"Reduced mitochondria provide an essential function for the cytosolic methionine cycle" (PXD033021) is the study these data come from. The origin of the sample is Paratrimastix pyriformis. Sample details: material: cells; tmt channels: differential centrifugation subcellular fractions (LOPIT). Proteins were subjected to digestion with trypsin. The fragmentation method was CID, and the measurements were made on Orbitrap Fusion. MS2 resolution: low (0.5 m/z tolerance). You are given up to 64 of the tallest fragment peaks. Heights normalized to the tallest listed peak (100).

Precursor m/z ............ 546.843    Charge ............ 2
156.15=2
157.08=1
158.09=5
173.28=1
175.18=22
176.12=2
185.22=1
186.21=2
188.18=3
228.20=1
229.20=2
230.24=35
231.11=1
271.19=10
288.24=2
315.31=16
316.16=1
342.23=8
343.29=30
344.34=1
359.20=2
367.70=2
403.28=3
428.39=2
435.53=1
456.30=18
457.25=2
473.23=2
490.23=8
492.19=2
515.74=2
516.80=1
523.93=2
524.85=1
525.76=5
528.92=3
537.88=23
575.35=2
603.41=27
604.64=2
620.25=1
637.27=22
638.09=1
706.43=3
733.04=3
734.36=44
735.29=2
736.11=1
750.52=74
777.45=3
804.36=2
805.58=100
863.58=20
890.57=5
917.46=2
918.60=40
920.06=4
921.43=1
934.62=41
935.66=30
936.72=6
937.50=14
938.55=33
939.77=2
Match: [TMT6plex]-ILFMALR
Estimated probability: 0.99
Chemical formula: C49[13C]4H90N11[15N]O10S
Intensity explained: 66%
Bond coverage: 6 of 6
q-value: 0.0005
Source protein: V-type proton ATPase subunit a (PAPYR_10425, A0ABQ8U8U1)
Position in protein: 202-208
Neutral mass: 1091.671 Da
Order taken from the database: none
Ions assigned:
156.15=2 <none>
157.08=1 <none>
158.09=5 <y1-NH3>
173.28=1 <none>
175.18=22 <y1>
176.12=2 <none>
185.22=1 <none>
186.21=2 <none>
188.18=3 <none>
228.20=1 <none>
229.20=2 <none>
230.24=35 <none>
231.11=1 <none>
271.19=10 <y2-NH3>
288.24=2 <y2>
315.31=16 <a1>
316.16=1 <none>
342.23=8 <y3-NH3>
343.29=30 <b1>
344.34=1 <none>
359.20=2 <y3>
367.70=2 <none>
403.28=3 <none>
428.39=2 <a2>
435.53=1 <none>
456.30=18 <b2>
457.25=2 <b2 13C>
473.23=2 <y4-NH3>
490.23=8 <y4>
492.19=2 <none>
515.74=2 <none>
516.80=1 <none>
523.93=2 <none>
524.85=1 <none>
525.76=5 <none>
528.92=3 <none>
537.88=23 <prec-H2O²⁺>
575.35=2 <none>
603.41=27 <b3>
604.64=2 <none>
620.25=1 <none>
637.27=22 <y5>
638.09=1 <y5 13C>
706.43=3 <a4>
733.04=3 <none>
734.36=44 <b4>
735.29=2 <b4 13C>
736.11=1 <none>
750.52=74 <y6>
777.45=3 <a5>
804.36=2 <none>
805.58=100 <b5>
863.58=20 <none>
890.57=5 <a6>
917.46=2 <none>
918.60=40 <b6>
920.06=4 <none>
921.43=1 <none>
934.62=41 <none>
935.66=30 <none>
936.72=6 <none>
937.50=14 <none>
938.55=33 <none>
939.77=2 <none>